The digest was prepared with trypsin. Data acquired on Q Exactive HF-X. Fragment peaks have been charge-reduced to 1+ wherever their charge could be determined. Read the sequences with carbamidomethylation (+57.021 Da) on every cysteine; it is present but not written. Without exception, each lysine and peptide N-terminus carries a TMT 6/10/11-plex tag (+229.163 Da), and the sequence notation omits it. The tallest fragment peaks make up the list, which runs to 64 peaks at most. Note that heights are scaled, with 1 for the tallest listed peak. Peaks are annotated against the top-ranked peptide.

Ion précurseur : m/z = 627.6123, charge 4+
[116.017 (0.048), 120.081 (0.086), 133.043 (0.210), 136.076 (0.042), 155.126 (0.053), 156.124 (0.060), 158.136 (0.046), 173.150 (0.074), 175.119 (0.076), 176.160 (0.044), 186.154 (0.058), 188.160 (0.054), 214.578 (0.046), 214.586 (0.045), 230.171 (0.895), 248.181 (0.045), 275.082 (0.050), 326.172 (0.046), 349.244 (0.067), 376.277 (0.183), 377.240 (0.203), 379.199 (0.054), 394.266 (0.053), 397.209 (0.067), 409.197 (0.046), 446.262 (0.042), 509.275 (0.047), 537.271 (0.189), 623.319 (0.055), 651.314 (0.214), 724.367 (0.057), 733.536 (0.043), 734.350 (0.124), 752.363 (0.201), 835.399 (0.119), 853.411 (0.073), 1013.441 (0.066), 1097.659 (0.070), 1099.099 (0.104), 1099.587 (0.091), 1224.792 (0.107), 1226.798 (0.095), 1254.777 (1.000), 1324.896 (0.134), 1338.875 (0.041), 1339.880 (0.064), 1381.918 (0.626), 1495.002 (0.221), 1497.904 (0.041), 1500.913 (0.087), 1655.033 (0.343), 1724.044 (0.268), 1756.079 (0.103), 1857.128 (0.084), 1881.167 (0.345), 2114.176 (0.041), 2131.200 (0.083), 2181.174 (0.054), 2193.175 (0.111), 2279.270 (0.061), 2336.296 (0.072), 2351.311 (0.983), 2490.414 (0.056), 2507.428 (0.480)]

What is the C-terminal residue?
It is lysine (K).

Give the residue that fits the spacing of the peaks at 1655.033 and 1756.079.
Taking the difference yields 101.046, in agreement with threonine (T), residue mass 101.048.

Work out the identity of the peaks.
cleaved tag (230.171) | y6 (1381.918) | precursor (2507.428) | y8 (1655.033) | y7 (1495.002) | b3 (651.314) | C(cam) immonium (133.043) | b1 (377.240) | b4 (752.363) | b2 (537.271) | y1 (376.277) | y5 (1324.896) | b4-H2O (734.350) | b5-H2O (835.399) | y9 (1756.079) | F immonium (120.081) | y10 (1857.128) | y12 (2131.200) | b5 (853.411) | a1 (349.244) | b6 (1013.441) | a4 (724.367) | a3 (623.319) | a2 (509.275) | y2 (733.536) | Y immonium (136.076)

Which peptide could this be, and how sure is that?
1. FCNTTCLGAYKKK	0.99

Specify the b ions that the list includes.
b1, b2, b3, b4, b5 and b6.

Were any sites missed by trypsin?
Cleavage was missed after K11 and K12, for a total of 2.

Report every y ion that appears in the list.
y1, y2, y5, y6, y7, y8, y9, y10 and y12.

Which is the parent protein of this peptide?
Zinc finger MYM-type protein 3 (ZMYM3, Q14202), residues 479 to 491.